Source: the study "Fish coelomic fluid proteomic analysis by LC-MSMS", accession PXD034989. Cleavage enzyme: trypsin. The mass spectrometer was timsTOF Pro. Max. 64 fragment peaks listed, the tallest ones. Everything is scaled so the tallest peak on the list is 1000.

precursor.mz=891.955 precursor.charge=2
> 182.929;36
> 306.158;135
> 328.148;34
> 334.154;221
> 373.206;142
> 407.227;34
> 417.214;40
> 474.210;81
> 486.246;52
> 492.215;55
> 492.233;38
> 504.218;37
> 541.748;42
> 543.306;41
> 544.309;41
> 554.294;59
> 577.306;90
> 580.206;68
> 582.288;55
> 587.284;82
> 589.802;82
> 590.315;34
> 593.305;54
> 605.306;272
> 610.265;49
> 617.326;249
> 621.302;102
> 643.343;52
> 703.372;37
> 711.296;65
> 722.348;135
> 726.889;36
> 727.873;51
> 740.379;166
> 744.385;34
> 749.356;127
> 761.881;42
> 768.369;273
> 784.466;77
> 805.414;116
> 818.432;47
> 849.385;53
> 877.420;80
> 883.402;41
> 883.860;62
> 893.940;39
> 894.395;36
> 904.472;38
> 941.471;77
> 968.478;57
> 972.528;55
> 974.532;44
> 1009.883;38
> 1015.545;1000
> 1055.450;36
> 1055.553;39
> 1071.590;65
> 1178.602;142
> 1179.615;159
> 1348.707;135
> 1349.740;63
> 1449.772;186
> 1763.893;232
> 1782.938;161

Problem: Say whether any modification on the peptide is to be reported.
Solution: Nope.

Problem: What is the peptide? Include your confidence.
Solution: FWTGLYPISTPFPEK
How sure: 99%

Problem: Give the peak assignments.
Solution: y3 = 373.206 | y5 = 617.326 | y7 = 805.414 | y9 = 1015.545 | y10 = 1178.602 | y10^2 = 589.802 | y12 = 1348.707 | y13 = 1449.772 | y14^2 = 818.432 | b2 = 334.154 | b5 = 605.306 | b6 = 768.369 | b4-18 = 474.210 | a2 = 306.158 | a6 = 740.379 | int PISTPF = 643.343 | y10 13C = 1179.615

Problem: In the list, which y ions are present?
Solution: y3, y5, y7, y9, y10, y12, y13 and y14.